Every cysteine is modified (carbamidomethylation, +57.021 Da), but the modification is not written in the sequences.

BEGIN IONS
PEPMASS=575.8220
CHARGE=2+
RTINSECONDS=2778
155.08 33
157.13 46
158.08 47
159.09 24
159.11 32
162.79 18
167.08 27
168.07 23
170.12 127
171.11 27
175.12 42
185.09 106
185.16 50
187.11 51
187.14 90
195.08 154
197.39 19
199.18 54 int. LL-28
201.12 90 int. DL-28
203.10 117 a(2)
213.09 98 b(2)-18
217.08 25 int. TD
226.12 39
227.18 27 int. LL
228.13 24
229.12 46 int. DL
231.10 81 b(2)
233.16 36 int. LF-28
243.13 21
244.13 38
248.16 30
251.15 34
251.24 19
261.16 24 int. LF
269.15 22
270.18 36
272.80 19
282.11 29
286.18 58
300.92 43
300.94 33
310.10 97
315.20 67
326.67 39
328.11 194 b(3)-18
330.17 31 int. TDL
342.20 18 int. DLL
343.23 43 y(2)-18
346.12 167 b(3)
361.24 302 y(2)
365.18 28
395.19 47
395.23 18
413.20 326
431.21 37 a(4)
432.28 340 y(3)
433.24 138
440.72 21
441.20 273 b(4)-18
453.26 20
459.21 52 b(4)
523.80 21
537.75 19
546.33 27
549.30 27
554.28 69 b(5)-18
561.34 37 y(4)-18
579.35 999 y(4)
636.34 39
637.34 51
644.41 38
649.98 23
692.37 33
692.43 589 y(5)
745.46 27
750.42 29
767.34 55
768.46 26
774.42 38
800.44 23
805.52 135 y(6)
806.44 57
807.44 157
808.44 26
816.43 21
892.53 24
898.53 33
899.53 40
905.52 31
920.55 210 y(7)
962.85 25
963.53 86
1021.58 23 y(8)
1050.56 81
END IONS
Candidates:
1) ETDLLFAKK(+86.04) (likely, 80%)
2) ETDLLFAK(+86.04)K (long shot, 10%)
The site of the modification is ambiguous.

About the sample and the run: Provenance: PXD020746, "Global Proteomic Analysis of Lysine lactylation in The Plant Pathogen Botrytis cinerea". Experimental condition: organism: Botrytis cinerea; strain: B05.10; material: mycelium; genotype: wild type; medium: YEPD; extract: anti-lactyllysine enriched tryptic peptides. Digestion of the proteins employed trypsin. The peptide ions were fragmented by HCD; the mass spectrometer was Q Exactive HF.